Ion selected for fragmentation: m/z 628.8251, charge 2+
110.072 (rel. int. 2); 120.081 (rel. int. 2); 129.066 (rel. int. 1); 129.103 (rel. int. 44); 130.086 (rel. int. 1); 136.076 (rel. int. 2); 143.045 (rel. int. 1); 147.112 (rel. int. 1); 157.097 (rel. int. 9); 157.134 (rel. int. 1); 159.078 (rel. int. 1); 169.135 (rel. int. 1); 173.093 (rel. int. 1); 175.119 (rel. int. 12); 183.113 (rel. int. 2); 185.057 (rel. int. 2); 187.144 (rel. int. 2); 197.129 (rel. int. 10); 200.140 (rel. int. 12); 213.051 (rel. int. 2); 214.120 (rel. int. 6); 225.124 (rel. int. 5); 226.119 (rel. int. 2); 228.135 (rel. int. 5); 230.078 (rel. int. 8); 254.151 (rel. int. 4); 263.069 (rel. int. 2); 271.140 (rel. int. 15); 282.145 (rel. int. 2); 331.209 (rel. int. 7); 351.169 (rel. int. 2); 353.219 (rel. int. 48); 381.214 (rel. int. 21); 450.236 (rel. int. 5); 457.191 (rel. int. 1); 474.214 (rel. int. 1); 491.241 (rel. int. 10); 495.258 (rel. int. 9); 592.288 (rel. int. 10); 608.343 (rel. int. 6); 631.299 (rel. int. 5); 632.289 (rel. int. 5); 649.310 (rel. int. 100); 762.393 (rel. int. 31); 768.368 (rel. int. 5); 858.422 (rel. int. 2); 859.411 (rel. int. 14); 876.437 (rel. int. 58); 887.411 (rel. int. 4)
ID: (pyro)-QIGVNIGTC(cam)GVR
Confidence: 0.99
Modifications: cyclisation to pyroglutamate on the N-terminus and carbamidomethylation on C9
Formula: C52H89N17O17S
Calculated mass: 1255.6343 Da
Error: +1.1 ppm
Bond coverage: 9 of 11
Taxon: Verticillium dahliae
Observed mass: 1255.636 Da
Order not fixed by the main ion series: Q1-I2, G10-V11
Matched peaks:
mz,ion
129.10,internal GV-28
157.10,internal GV
159.08,internal GT
175.12,y1
197.13,a2
200.14,internal NI-28
214.12,internal VN
225.12,b2
228.14,internal NI
254.15,a3
271.14,internal GVN
282.15,b3
331.21,y3
353.22,a4
381.21,b4
474.21,y4-17
491.24,y4
495.26,b5
592.29,y5
608.34,b6
631.30,y6-18
632.29,y6-17
649.31,y6
762.39,y7
858.42,y8-18
859.41,y8-17
876.44,y8

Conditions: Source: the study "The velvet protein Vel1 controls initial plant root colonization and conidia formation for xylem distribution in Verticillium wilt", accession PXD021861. Sample source (organism): Verticillium dahliae JR2. The sample: strain: JR2; material: mycelium; medium: potato dextrose medium; time: 72 h growth; extract: GFP-Trap affinity pull-down. The proteins had been digested by trypsin. MS/MS acquired on Q Exactive HF. Where isotope peaks gave a fragment's charge, it was converted to its singly charged m/z.